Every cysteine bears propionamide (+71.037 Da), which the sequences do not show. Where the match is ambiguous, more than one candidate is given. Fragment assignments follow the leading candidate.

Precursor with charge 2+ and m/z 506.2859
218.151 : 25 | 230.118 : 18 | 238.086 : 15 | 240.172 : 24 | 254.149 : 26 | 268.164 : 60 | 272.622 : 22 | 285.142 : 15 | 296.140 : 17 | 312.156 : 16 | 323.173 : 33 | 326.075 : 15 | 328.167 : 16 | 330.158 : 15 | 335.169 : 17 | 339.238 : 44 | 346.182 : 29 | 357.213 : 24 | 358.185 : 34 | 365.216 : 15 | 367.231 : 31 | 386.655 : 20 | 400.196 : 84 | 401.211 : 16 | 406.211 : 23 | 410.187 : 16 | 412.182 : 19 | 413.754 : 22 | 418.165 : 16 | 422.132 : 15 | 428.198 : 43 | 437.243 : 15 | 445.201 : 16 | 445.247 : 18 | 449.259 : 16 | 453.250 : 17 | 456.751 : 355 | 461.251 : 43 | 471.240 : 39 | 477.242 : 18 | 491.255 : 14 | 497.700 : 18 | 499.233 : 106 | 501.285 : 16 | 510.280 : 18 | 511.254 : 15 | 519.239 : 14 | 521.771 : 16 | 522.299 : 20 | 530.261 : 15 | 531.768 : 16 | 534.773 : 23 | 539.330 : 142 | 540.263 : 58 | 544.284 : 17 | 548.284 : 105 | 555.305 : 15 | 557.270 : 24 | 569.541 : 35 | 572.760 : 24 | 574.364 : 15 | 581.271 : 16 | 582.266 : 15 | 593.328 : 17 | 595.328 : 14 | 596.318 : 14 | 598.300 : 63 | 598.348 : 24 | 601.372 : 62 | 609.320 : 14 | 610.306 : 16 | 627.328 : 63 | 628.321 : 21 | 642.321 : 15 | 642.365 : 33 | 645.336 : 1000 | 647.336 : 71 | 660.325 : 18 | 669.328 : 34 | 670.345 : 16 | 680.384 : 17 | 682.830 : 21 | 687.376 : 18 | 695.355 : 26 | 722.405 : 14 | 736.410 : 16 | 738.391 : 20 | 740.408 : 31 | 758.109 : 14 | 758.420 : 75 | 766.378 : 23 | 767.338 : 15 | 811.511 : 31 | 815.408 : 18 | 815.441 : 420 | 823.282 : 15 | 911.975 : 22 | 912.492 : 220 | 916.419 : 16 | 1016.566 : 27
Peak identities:
mz,ion
218.151,y2+ +AK
461.251,y4+ +GW
548.284,y5+ +S
645.336,y6+ +P
323.173,y6++
758.420,y7+ +L
815.441,y8+ +G
912.492,y9+ +P
456.751,y9++
254.149,b3+ +VPG
367.231,b4+ +L
627.328,y6-H2O+
740.408,y7-H2O+
339.238,a4+
268.164,internal-PGL
365.216,internal-PGLP
499.233,internal-PSGWA
Peptide matches:
1. VPGLPSGWAK (99%)
Formula: C48H74N12O12; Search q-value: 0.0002; Cleavage: one end was not made by the enzyme; Order not shown by the fragments: G7-W8, A9-K10

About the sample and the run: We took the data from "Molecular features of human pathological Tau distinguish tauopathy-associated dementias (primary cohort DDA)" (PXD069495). In terms of species, the sample is from Homo sapiens. Experimental condition: material: cerebral cortex; clinical group: Alzheimer disease; extract: sarkosyl-insoluble fraction. Proteins were cut into peptides with trypsin. Mass spectrometer: timsTOF Pro.